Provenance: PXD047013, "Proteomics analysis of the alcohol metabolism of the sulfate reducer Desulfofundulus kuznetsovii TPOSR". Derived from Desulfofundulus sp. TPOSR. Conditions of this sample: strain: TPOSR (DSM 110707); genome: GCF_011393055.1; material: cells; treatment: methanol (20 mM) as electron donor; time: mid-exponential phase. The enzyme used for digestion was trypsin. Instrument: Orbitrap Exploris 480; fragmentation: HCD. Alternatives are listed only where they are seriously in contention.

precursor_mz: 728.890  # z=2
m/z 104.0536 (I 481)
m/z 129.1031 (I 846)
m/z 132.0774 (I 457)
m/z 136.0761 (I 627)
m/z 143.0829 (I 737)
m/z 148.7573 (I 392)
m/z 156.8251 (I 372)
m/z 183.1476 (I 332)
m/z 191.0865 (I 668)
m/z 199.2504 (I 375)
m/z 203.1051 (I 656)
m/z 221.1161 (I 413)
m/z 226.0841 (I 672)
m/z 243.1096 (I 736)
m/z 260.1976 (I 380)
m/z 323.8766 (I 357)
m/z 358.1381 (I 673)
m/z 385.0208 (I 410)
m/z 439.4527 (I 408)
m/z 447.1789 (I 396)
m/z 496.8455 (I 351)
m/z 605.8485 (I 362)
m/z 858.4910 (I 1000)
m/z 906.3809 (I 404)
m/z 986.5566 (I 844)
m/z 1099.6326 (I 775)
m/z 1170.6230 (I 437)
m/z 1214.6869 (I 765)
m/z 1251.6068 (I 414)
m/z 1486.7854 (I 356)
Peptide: NQDLQDLAEGLLK
Estimated confidence: probable, 90%
Alternative assignments: none
Modifications: none | Theoretical neutral mass: 1455.7569 Da | Matched intensity: 42% | Backbone bonds with an ion: 5 of 12 | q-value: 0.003 | Source protein: Galactose-1-phosphate uridylyltransferase (SAMN02745219_00899, A0A1M6DGM1) | Position in protein: 255-267 | Measured neutral mass: 1455.765 Da | Specificity: one end was not made by the enzyme | Order taken from the database: N1-Q2, D6-L11, L12-K13
Matched peaks:
ion	m/z
y1-H2O	129.1031
b2-NH3	226.0841
b2	243.1096
y2	260.1976
b3	358.1381
y8	858.4910
y9	986.5566
y10	1099.6326
y11	1214.6869